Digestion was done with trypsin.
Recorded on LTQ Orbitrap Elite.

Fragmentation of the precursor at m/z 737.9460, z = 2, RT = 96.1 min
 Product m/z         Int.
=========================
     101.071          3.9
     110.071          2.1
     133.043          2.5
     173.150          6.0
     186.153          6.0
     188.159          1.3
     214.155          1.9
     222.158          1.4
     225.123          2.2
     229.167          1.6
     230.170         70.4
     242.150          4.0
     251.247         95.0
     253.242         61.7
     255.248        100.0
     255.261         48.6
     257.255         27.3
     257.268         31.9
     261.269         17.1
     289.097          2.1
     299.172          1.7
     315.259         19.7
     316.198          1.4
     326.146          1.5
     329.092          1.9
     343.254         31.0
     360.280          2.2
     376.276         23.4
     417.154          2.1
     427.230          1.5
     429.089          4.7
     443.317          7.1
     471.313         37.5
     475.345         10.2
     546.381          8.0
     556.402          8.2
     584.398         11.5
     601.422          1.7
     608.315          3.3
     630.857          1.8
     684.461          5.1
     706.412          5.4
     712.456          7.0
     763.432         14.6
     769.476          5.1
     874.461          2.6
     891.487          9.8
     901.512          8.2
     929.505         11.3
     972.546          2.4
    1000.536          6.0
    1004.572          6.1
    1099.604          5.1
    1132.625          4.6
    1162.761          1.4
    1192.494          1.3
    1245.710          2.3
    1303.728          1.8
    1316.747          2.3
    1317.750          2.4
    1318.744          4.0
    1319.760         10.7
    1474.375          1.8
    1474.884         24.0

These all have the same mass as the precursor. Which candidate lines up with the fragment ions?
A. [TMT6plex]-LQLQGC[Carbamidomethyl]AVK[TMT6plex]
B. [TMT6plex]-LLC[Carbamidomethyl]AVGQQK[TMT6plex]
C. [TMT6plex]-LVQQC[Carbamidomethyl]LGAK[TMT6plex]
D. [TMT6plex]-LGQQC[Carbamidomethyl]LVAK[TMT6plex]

A; [TMT6plex]-LQLQGC[Carbamidomethyl]AVK[TMT6plex].

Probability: 0.99
Ions assigned:
101.071,imm Q
133.043,imm C(cam)
230.170,cleaved tag
289.097,internal GC[Carbamidomethyl]A
299.172,internal LQG
315.259,a_1
343.254,b_1
376.276,y_1
417.154,internal QGC[Carbamidomethyl]A
427.230,internal QLQG
443.317,a_2
471.313,b_2
475.345,y_2
546.381,y_3
556.402,a_3
584.398,b_3
684.461,a_4
706.412,y_4
712.456,b_4
763.432,y_5
769.476,b_5
874.461,y_6-NH3
891.487,y_6
901.512,a_6
929.505,b_6
972.546,a_7
1000.536,b_7
1004.572,y_7
1099.604,b_8
1132.625,y_8
1474.884,p